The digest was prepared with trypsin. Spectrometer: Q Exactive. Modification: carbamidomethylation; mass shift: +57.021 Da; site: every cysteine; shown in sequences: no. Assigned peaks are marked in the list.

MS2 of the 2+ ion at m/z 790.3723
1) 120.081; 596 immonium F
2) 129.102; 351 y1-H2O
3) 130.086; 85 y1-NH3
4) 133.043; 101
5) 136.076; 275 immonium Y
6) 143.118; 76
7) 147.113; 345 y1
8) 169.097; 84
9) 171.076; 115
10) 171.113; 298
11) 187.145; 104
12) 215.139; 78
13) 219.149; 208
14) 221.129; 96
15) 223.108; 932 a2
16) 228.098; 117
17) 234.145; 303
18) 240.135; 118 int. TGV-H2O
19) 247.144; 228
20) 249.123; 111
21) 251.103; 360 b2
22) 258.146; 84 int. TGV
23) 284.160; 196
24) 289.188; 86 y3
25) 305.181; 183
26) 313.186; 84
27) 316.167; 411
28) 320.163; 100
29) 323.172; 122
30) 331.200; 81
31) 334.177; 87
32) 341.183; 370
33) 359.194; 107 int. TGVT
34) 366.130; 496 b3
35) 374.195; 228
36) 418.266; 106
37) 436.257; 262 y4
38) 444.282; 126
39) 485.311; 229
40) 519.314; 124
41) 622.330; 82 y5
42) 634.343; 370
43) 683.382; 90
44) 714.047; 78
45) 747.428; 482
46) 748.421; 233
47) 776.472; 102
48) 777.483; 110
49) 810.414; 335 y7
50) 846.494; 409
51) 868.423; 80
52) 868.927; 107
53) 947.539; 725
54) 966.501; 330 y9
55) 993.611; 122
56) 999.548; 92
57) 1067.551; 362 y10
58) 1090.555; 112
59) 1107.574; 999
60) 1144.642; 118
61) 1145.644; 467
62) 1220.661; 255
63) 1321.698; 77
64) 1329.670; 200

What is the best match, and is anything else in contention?
#1 SYDFTGVTSWFAAK (99%)